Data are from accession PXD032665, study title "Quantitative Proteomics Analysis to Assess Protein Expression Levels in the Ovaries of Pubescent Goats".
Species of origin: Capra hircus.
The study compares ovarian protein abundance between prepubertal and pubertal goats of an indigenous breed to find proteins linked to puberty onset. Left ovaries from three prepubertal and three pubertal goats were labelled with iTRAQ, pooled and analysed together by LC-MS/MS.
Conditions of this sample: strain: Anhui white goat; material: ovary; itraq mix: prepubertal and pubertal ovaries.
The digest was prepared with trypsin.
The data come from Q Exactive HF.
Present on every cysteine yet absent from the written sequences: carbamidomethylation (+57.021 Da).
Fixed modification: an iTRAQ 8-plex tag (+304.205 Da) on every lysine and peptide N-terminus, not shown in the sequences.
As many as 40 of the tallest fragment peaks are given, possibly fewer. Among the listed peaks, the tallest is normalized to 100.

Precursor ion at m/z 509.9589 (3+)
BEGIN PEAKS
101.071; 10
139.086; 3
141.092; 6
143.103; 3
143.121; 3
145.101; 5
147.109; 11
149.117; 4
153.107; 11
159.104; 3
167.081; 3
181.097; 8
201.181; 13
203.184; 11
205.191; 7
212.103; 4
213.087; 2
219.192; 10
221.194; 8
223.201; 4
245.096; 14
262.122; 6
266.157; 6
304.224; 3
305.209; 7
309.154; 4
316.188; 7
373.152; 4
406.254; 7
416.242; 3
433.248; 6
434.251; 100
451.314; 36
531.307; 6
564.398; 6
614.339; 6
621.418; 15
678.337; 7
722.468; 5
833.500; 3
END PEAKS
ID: EPM(ox)QTGIK
Estimated probability: 99%
PTMs: oxidation on M3 | Calculated monoisotopic mass: 1526.8588 Da | Intensity explained: 56% | Cleavages seen: 7 of 7 | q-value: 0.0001 | Neutral mass: 1526.855 Da
Fragment ions: y1 (451.31) | y2 (564.40) | y3 (621.42) | y4 (722.47) | b1 (434.25) | b2 (531.31) | b3 (678.34) | y5-NH3 (833.50) | b3-CH4SO (614.34) | a1 (406.25) | int. PM(ox)Q (373.15) | imm Q (101.07) | whole tag (305.21)